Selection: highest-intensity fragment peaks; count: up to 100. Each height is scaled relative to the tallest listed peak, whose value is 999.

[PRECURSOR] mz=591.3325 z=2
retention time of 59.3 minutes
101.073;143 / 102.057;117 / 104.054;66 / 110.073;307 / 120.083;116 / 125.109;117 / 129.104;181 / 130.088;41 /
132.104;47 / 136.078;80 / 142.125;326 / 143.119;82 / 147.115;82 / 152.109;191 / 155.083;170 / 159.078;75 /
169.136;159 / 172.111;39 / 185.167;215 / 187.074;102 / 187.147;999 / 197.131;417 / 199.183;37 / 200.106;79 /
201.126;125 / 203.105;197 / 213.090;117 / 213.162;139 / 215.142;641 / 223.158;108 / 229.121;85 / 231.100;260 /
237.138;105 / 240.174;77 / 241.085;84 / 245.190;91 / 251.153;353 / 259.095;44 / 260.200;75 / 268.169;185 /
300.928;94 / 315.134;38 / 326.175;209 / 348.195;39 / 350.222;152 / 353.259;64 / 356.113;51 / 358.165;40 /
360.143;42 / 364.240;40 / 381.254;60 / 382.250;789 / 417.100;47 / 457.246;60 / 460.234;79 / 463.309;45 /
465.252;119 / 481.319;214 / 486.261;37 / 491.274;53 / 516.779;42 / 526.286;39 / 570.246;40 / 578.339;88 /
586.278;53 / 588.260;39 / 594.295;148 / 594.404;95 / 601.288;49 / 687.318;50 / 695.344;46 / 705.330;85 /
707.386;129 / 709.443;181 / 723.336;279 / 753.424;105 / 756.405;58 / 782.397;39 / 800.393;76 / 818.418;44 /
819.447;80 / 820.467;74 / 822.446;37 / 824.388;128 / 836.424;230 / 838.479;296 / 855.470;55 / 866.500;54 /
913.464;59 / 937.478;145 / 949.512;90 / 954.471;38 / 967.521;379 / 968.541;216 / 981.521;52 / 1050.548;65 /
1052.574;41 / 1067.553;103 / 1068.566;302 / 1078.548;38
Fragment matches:
  102.057 imm E
  110.073 imm H
  132.104 y1+
  185.167 int. LV-CO
  187.147 a2+
  197.131 b2-H2O+
  201.126 int. DL-CO
  203.105 int. TE-CO
  213.090 int. TE-H2O
  213.162 int. LV
  215.142 b2+
  223.158 int. HI-CO
  229.121 int. DL
  231.100 int. TE
  237.138 int. VH
  241.085 int. EE-H2O
  245.190 y2+
  251.153 int. HI
  259.095 int. EE
  326.175 b3-H2O+
  350.222 int. LVH
  358.165 int. EDL
  360.143 int. TEE
  364.240 y3-H2O+
  382.250 y3+
  460.234 b8-H2O++
  463.309 y4-H2O+
  465.252 int. DLVH
  481.319 y4+
  516.779 b9-H2O++
  570.246 b5-H2O+
  588.260 b5+
  594.404 y5+
  782.397 b7-H2O+
  820.467 y7-H2O+
  838.479 y7+
  937.478 b8+
  949.512 y8-H2O+
  967.521 y8+
  1068.566 y9+
Hits:
  LTEEDLVHIL 0.99
Mods: none
Calculated monoisotopic mass: 1180.6340 Da
Share of listed intensity explained: 58%
Cleavages seen: 8 of 9
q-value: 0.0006
Termini: one end was not made by the enzyme
Order not fixed by the main ion series: E4-D5

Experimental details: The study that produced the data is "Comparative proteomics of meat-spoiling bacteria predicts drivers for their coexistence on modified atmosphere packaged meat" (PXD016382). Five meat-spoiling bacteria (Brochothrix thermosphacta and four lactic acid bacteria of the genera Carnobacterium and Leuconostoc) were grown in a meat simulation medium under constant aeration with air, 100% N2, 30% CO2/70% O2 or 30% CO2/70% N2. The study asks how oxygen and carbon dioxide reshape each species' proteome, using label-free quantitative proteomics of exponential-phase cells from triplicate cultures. Conditions of this sample: material: bacterial cells; medium: meat simulation medium; time: exponential growth phase. Proteins were proteolysed with trypsin. MS/MS on Q Exactive HF-X, fragmentation by HCD.